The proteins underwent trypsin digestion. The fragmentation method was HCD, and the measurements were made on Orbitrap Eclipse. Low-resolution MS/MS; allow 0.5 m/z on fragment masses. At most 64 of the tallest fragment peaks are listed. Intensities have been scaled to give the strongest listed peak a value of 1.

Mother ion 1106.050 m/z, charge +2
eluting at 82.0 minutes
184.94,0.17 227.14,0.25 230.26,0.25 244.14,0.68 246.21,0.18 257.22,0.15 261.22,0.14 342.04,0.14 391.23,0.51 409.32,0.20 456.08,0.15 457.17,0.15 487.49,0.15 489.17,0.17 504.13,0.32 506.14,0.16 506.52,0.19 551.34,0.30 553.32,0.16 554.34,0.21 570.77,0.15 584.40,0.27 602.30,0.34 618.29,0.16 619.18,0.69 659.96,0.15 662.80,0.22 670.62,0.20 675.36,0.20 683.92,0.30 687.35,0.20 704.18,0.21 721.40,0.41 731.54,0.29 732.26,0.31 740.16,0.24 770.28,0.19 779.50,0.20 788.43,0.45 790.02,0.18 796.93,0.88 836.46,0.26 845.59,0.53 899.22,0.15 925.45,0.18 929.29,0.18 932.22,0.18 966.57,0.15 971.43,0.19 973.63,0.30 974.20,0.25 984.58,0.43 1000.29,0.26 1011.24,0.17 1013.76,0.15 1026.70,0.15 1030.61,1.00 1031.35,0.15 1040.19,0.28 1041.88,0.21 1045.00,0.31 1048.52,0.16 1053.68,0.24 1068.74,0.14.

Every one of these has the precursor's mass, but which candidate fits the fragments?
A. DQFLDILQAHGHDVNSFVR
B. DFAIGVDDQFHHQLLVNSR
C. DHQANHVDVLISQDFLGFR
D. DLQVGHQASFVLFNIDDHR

Final answer: A, DQFLDILQAHGHDVNSFVR. How many b and y ions match? 17 for A, 3 for B, 1 for C and 3 for D.

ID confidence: near certain
Fragment annotation: y9 = 1030.61 | y14 2+ = 796.93 | b5 = 619.18 | b2 = 244.14 | b7 = 845.59 | b3 = 391.23 | y17 2+ = 984.58 | y6 = 721.40 | b5-NH3 = 602.30 | b4 = 504.13 | b6 = 732.26 | y8 or b8 = 973.63 | y12 2+ = 683.92 | y10 2+ = 584.40 | y7 = 836.46 | b2-NH3 = 227.14 | y2-NH3 = 257.22 | b9-H2O = 1026.70